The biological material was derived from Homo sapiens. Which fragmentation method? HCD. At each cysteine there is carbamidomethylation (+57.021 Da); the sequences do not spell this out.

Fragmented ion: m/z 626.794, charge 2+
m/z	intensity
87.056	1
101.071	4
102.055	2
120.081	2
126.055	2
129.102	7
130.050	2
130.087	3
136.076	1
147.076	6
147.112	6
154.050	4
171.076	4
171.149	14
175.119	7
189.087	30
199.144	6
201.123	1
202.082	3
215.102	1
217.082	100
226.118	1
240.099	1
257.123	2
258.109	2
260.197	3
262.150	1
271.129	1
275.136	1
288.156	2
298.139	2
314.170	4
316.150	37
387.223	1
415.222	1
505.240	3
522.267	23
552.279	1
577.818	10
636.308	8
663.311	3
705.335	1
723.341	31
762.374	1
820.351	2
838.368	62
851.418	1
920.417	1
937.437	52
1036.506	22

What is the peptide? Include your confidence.
SEVVDSNPYSR - 0.99

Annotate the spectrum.
175.119 is y1, 262.150 is y2, 522.267 is y4, 636.308 is y5, 723.341 is y6, 838.368 is y7, 937.437 is y8, 1036.506 is y9, 217.082 is b2, 316.150 is b3, 415.222 is b4, 505.240 is y4-NH3, 705.335 is y6-H2O, 820.351 is y7-H2O, 920.417 is y8-NH3, 298.139 is b3-H2O, 189.087 is a2, 288.156 is a3, 387.223 is a4, 171.149 is VV-CO internal, 199.144 is VV internal, 202.082 is SN internal, 215.102 is VD internal, 314.170 is VVD internal, 87.056 is Imm-N, 102.055 is Imm-E, 136.076 is Imm-Y